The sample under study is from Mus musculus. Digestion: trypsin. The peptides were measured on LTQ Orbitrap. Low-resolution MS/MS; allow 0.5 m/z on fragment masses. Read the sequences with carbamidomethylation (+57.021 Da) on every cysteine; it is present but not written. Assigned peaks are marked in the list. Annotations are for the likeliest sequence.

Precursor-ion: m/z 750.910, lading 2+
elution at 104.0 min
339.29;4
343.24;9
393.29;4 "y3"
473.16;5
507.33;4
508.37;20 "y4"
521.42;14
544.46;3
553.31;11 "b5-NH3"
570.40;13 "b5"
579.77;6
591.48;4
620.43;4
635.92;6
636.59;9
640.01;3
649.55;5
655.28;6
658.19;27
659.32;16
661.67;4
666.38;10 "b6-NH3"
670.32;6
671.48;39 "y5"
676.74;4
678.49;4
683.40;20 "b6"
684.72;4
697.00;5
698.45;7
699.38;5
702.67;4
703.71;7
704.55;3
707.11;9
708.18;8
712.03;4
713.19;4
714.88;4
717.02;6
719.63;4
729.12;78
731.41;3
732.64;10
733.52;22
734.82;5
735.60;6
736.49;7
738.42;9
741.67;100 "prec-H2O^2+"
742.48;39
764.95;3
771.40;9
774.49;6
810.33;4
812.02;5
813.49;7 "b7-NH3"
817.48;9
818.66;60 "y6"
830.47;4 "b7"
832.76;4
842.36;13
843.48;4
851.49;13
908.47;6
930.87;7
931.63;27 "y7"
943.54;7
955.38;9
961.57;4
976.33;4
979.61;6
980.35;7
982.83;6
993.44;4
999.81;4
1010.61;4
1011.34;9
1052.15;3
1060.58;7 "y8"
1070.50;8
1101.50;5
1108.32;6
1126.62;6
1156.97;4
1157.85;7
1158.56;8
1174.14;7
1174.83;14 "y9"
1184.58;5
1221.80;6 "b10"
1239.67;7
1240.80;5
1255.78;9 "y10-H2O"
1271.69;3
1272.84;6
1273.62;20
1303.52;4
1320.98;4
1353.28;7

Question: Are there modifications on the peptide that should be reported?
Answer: Yes. Modification(s): a heavy SILAC label on R12.

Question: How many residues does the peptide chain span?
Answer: It has 12 residues.

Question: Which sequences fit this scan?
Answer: {"INVNEIFYDLVR[+6.0201]": "almost certain, 99%"}

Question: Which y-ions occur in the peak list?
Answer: y3, y4, y5, y6, y7, y8 and y9.